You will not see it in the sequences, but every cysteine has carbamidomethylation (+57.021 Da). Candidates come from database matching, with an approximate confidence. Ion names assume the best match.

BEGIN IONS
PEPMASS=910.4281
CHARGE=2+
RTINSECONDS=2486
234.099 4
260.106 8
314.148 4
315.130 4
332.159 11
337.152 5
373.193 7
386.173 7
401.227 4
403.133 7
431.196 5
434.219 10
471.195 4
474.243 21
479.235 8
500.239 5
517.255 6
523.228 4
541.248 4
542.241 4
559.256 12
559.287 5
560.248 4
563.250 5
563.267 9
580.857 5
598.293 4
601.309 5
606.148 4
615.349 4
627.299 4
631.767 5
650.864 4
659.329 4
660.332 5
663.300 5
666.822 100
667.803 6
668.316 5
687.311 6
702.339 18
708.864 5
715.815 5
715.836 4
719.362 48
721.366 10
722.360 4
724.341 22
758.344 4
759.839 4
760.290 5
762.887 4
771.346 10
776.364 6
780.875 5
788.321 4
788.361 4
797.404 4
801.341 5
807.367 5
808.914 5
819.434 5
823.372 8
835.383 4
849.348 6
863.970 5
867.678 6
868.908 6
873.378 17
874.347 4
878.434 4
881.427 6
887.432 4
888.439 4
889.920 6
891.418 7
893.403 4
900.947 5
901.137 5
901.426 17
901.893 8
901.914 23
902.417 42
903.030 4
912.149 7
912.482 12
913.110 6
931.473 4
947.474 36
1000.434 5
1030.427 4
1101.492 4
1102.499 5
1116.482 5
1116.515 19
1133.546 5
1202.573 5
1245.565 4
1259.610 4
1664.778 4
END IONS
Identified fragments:
434.219  y3
563.267  y4
719.362  y5
947.474  y7
474.243  y7 2+
1133.546  y9
666.822  y11 2+
724.341  y12 2+
788.361  y13 2+
373.193  b3
559.256  b5
687.311  b6
758.344  b7
873.378  b8
1101.492  b10
823.372  b14 2+
702.339  y5-NH3
1116.515  y9-NH3
715.815  y12-NH3 2+
471.195  b4-NH3
541.248  b5-H2O
901.426  parent-H2O 2+
901.914  parent-NH3 2+
260.106  internal-MQ
315.130  internal-QDA
902.417  parent-NH3 2+ M+1
1102.499  b10 M+1
Putative peptide: LMQDAQADIDREMQR, probability 99%
PTMs: none; Monoisotopic mass: 1818.8353 Da; Precursor mass error: +3.5 ppm; Bond coverage: 11 of 14; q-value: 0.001; Residues the ladder does not order: L1-M2, I9-D10, M13-Q14

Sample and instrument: Organism of origin: Adineta vaga. Proteolytic enzyme: trypsin. Tandem mass spectra were obtained on timsTOF Pro.